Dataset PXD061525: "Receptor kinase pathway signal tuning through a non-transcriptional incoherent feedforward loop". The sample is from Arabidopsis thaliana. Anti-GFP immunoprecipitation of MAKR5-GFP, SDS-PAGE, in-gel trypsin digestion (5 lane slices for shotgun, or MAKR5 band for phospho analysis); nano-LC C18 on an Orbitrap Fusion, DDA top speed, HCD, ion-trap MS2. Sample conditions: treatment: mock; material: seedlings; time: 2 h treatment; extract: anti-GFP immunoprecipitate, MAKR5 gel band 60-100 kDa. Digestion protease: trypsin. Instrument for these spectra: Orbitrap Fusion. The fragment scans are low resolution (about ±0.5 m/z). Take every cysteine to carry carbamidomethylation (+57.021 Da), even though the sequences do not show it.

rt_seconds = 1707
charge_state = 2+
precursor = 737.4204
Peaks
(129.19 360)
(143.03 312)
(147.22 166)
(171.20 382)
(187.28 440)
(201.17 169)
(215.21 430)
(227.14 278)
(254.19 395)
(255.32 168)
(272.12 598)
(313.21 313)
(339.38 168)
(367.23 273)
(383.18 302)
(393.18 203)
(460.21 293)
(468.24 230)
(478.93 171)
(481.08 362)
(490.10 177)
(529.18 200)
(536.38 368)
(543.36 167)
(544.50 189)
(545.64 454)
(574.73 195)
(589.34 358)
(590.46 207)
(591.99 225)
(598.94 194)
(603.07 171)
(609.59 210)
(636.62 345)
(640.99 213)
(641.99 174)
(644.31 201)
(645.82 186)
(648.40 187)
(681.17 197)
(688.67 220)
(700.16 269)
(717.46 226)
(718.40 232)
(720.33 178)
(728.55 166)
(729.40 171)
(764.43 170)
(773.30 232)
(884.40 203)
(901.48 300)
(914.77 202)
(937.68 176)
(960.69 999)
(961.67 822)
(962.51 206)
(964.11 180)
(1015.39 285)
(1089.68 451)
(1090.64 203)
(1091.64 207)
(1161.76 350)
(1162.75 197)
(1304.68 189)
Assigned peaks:
  147.22 y1
  764.43 y7
  383.18 y7^2+
  960.69 y9
  481.08 y9^2+
  1089.68 y10
  545.64 y10^2+
  171.20 b2
  272.12 b3
  129.19 y1-H2O
  227.14 y2-NH3
  254.19 b3-H2O
  367.23 b4-H2O
  143.03 a2
  728.55 precursor-H2O^2+
  1090.64 y10 isotope
Ranked matches:
1. AVTIEPVSYAAKPK, probability 99%
Calculated monoisotopic mass: 1472.8239 Da | Precursor error: +1.6 ppm | Share of listed intensity explained: 34% | Neutral mass: 1472.826 Da | Stretches of unproven order: A1-V2, P6-V7, S8-P13